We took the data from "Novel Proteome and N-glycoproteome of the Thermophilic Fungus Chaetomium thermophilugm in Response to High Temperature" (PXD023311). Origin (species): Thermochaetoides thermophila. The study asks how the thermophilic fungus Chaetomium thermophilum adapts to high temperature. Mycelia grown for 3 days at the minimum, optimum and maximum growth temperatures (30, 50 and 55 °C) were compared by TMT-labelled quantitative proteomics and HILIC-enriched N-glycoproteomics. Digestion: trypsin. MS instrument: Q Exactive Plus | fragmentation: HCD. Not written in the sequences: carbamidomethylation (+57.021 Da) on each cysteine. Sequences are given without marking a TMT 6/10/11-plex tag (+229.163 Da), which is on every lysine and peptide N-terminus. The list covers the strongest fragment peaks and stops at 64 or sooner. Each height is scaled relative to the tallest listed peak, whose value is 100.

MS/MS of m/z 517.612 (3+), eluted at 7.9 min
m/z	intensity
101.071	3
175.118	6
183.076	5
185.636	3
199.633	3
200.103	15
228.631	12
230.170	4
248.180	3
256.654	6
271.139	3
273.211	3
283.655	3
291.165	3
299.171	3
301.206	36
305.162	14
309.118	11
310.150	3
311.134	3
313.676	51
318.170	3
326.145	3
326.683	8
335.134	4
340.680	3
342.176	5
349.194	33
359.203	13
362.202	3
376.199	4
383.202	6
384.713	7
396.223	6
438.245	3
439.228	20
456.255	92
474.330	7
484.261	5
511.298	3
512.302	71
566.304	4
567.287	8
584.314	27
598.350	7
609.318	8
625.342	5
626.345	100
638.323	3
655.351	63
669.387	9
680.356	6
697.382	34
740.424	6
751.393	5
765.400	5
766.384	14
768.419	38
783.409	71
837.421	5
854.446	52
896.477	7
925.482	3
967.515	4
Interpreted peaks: 175.118 y1 | 359.203 y3 | 456.255 y4 | 228.631 y4++ | 584.314 y5 | 655.351 y6 | 783.409 y7 | 854.446 y8 | 925.482 y9 | 301.206 b1 | 512.302 b3 | 626.345 b4 | 697.382 b5 | 768.419 b6 | 896.477 b7 | 967.515 b8 | 342.176 y3-NH3 | 438.245 y4-H2O | 439.228 y4-NH3 | 566.304 y5-H2O | 567.287 y5-NH3 | 283.655 y5-H2O++ | 638.323 y6-NH3 | 765.400 y7-H2O | 766.384 y7-NH3 | 383.202 y7-H2O++ | 837.421 y8-NH3 | 609.318 b4-NH3 | 680.356 b5-NH3 | 751.393 b6-NH3 | 273.211 a1 | 598.350 a4 | 669.387 a5 | 740.424 a6 | 200.103 internal AQ | 271.139 internal AAQ | 326.145 internal PNN | 101.071 imm Q | 230.170 intact tag
Matches: {"APNNAAQAQPPSR": 0.99}
Modifications: only the fixed ones; Chemical formula: C62[13C]4H108N21[15N]O21; Monoisotopic mass: 1549.8164 Da; Explained intensity: 80%; Bond coverage: 10 of 12; Organism: Chaetomium thermophilum; Neutral mass: 1549.814 Da